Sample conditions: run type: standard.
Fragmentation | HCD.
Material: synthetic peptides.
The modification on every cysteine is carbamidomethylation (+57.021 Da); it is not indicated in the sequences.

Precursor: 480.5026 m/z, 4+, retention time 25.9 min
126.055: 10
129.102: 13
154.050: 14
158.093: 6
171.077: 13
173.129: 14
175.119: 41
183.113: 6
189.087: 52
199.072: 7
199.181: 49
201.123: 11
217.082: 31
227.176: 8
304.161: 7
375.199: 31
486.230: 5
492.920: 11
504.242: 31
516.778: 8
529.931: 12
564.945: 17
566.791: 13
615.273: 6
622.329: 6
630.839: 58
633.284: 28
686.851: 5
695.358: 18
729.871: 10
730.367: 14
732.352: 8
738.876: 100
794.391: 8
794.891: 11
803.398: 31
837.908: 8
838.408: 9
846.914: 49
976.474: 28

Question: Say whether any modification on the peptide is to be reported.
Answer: No modification to report.

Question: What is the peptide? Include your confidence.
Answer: LLSESEKRPFVEEAER (prob. 0.99)

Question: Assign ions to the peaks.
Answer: 738.876 y12²⁺ | 630.839 y10²⁺ | 189.087 int SE-CO | 846.914 y14²⁺ | 199.181 a2 | 175.119 y1 | 217.082 int SE | 504.242 y4 | 375.199 y3 | 803.398 y13²⁺ | 633.284 y5 | 976.474 y8 | 695.358 y11²⁺ | 564.945 y14³⁺ | 730.367 y12-NH3²⁺ | 173.129 int LS-CO | 566.791 y9²⁺ | 201.123 int LS | 794.891 y13-NH3²⁺ | 492.920 y12³⁺ | 729.871 y12-H2O²⁺ | 838.408 y14-NH3²⁺ | 794.391 y13-H2O²⁺ | 227.176 b2 | 837.908 y14-H2O²⁺ | 732.352 y6 | 304.161 y2 | 199.072 int SE-H2O | 615.273 y5-H2O | 622.329 y10-NH3²⁺ | 183.113 int LS-H2O | 158.093 y1-NH3 | 486.230 y4-H2O | 686.851 y11-NH3²⁺

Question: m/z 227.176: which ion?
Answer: The annotation at m/z 227.176 is b2, which stands for the first 2 residues (LL), charge 1+.